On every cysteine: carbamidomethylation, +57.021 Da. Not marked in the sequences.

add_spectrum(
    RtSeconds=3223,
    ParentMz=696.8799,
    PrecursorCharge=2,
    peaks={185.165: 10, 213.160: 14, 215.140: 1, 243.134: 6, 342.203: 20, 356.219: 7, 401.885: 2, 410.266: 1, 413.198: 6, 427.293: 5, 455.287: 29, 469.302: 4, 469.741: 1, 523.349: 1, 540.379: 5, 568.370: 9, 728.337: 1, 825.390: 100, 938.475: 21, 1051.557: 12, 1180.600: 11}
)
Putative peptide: VLQ[+0.9840]IIPYEFNR
Conf.: 0.99
PTMs: deamidation on Q3 | Calculated mass: 1391.7449 Da | Error: +0.2 ppm | Matched intensity: 98% | Backbone bonds with an ion: 5 of 10 | Protein: Receptor-type tyrosine-protein phosphatase alpha (PTPRA, P18433) | Order not fixed by the main ion series: V1-L2, Y7-R11
Identified fragments: 185.165: a2, 213.160: b2, 215.140: internal-LQ[+0.9840]-CO, 243.134: internal-LQ[+0.9840], 342.203: b3, 356.219: internal-LQ[+0.9840]I, 413.198: y6²⁺, 427.293: a4, 455.287: b4, 469.302: internal-LQ[+0.9840]II, 469.741: y7²⁺, 540.379: a5, 568.370: b5, 728.337: y5, 825.390: y6, 938.475: y7, 1051.557: y8, 1180.600: y9

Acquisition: Derived from Homo sapiens. The peptides result from digestion with trypsin. Fragmentation was done with HCD.